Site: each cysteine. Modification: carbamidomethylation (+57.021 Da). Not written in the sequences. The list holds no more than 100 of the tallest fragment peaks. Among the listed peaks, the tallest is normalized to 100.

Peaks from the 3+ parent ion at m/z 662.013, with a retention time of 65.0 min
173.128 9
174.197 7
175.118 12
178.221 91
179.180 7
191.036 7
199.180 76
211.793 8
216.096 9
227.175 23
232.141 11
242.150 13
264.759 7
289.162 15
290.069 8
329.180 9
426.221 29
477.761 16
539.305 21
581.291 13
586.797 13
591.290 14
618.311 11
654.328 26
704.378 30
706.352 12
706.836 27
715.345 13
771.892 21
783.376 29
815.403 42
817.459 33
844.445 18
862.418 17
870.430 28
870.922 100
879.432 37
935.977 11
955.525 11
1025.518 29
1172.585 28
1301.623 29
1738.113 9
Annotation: 175.118 -> y_1, 199.180 -> a_2, 216.096 -> int QS, 227.175 -> b_2, 242.150 -> int IQ, 289.162 -> y_2, 329.180 -> int IQS, 426.221 -> y_3, 539.305 -> y_4, 586.797 -> y_8++, 654.328 -> y_5, 706.836 -> y_10-NH3++, 715.345 -> y_10++, 771.892 -> y_11++, 783.376 -> y_6, 815.403 -> y_12++, 870.430 -> y_13-H2O++, 870.922 -> y_13-NH3++, 879.432 -> y_13++, 935.977 -> y_14++, 1025.518 -> y_7, 1172.585 -> y_8, 1301.623 -> y_9
Assignment: LIQSLQEFK[+114.0429]EDIHNR 99%
Modifications: a diglycine remnant of ubiquitin on K9; Calculated mass: 1983.0174 Da; Explained intensity: 65%; Backbone bonds with an ion: 14 of 14; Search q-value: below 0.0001; Measured neutral mass: 1983.017 Da; Residues the ladder does not order: none

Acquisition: Organism of origin: Homo sapiens. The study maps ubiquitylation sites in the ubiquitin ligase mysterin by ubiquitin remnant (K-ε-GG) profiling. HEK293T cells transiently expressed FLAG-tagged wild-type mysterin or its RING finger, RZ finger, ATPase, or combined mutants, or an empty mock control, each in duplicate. Conditions of this sample: strain: HEK293T; material: cells; genotype: mysterin ATPase mutant (K2426A/K2775A) overexpression; extract: K-ε-GG ubiquitin remnant peptide enrichment. The sample was digested using trypsin. Instrument used: Orbitrap Fusion Lumos. Fragmentation used: HCD.